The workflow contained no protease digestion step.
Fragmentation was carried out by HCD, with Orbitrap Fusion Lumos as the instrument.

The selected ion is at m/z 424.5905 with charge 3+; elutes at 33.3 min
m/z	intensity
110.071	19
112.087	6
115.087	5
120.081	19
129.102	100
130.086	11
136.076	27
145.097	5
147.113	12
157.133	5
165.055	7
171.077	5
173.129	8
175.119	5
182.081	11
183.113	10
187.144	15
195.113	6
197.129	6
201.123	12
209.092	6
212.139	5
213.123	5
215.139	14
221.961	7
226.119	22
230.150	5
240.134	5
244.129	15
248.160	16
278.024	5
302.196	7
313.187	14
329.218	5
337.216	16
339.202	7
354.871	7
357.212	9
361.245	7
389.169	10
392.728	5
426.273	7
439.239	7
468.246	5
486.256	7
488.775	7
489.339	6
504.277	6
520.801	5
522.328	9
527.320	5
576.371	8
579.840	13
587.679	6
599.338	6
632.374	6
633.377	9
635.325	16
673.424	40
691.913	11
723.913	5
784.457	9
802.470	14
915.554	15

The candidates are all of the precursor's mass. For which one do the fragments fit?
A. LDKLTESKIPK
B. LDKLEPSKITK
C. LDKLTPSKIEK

Candidate B, LDKLEPSKITK. Matched fragment ions of the b and y series: 6 for A, 13 for B and 6 for C.

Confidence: very strong, 99%
Peak annotations:
| m/z | ion |
|---|---|
| 129.102 | y(1)-H2O |
| 130.086 | y(1)-NH3 |
| 147.113 | y(1) |
| 201.123 | a(2) |
| 230.150 | y(2)-H2O |
| 248.160 | y(2) |
| 313.187 | internal PSK |
| 329.218 | a(3) |
| 337.216 | y(6)(2+) |
| 339.202 | b(3)-H2O |
| 357.212 | b(3) |
| 361.245 | y(3) |
| 392.728 | y(7)-H2O(2+) |
| 426.273 | internal PSKI |
| 486.256 | internal DKLE |
| 489.339 | y(4) |
| 522.328 | y(9)(2+) |
| 527.320 | internal PSKIT |
| 576.371 | y(5) |
| 579.840 | y(10)(2+) |
| 599.338 | b(5) |
| 673.424 | y(6) |
| 784.457 | y(7)-H2O |
| 802.470 | y(7) |
| 915.554 | y(8) |